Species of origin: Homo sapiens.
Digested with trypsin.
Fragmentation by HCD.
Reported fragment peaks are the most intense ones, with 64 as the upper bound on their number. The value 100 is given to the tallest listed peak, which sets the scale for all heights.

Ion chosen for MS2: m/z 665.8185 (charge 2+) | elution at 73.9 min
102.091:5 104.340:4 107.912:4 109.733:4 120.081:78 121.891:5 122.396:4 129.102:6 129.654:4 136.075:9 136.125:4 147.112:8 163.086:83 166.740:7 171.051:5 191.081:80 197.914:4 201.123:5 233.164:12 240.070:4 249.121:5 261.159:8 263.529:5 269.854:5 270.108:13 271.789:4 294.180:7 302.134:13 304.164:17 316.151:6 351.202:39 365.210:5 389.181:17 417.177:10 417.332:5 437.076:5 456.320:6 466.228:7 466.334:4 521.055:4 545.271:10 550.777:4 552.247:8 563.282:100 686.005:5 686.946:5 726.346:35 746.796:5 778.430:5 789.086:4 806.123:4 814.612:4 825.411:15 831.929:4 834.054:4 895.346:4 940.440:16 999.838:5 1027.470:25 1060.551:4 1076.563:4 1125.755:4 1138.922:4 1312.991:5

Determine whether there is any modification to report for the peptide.
Yes; carbamylation on the N-terminus.

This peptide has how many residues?
11 residues long.

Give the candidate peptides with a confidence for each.
#1 [+43.0058]-FLSDVYPDGFK [99%]

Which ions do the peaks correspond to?
120.081	immonium F
129.102	y1-18
136.075	immonium Y
147.112	y1
163.086	a1
191.081	b1
201.123	int. LS
270.108	int. PDG
294.180	y2
302.134	int. SDV
304.164	b2
316.151	int. LSD
351.202	y3
417.177	int. PDGF
466.228	y4
545.271	y5-18
563.282	y5
726.346	y6
825.411	y7
940.440	y8
1027.470	y9

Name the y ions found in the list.
y1, y2, y3, y4, y5, y6, y7, y8 and y9.